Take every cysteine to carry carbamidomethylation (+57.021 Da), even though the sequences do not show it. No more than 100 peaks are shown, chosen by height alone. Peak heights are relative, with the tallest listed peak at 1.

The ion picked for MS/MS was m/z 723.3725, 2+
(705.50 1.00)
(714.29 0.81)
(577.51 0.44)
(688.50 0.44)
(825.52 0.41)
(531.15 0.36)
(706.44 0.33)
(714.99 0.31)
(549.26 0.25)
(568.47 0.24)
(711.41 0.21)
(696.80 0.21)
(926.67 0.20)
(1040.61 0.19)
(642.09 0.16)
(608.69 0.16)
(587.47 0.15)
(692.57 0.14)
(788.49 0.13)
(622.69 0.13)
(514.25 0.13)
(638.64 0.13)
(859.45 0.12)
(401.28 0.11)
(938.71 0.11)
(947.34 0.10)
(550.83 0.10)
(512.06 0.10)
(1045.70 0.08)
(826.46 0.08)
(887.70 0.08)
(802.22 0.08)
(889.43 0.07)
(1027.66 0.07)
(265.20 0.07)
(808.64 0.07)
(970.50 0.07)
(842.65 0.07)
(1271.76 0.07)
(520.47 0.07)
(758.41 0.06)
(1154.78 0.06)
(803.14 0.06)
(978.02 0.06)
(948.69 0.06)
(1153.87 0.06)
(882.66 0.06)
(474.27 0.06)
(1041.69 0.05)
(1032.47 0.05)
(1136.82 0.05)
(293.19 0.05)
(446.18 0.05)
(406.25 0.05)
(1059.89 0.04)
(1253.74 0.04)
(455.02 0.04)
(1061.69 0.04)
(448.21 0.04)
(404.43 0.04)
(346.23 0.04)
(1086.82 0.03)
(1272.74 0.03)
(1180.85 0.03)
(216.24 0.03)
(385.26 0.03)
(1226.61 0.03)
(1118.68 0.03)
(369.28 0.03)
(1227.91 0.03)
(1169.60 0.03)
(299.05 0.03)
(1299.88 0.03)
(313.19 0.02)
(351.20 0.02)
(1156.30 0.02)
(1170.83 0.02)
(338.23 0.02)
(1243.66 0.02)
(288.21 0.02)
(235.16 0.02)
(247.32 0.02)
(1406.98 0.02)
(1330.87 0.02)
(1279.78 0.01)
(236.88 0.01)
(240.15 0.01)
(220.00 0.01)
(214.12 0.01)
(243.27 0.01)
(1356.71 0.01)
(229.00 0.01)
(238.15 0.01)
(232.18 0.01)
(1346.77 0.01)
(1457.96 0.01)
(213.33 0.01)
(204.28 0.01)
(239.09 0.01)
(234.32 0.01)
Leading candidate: YELNTHTGEIIR
Chance of being right: 99%
Competing matches: none found
PTMs: none
Mass error: -0.4 ppm
Bonds covered: 9 of 11
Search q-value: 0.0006
Residues the ladder does not order: G8-E9
Labelled peaks:
a2: 265.20
b2: 293.19
y3: 401.28
b3: 406.25
y9-H2O++: 512.06
y10-H2O++: 568.47
y10++: 577.51
y5: 587.47
y11++: 642.09
y6: 688.50
p-H2O++: 714.29
b6: 758.41
y7: 825.52
y7 iso1: 826.46
b7: 859.45
y8: 926.67
y9: 1040.61
y9 iso1: 1041.69
b9: 1045.70
b11-H2O: 1253.74
b11: 1271.76
b11 iso1: 1272.74

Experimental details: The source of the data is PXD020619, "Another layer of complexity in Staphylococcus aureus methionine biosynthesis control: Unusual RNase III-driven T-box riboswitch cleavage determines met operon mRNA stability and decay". Sample species: Staphylococcus aureus subsp. aureus str. Newman. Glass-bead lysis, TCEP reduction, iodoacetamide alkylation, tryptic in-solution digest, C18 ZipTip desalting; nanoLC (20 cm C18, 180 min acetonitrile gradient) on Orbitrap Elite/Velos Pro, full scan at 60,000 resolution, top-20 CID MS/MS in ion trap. Sample conditions: strain: Newman; material: cells; medium: chemically defined medium without methionine; treatment: methionine addition after methionine deprivation; dose: 10 mM methionine. Protein digestion was performed with trypsin. Expect fragment mass errors of up to 0.5 m/z.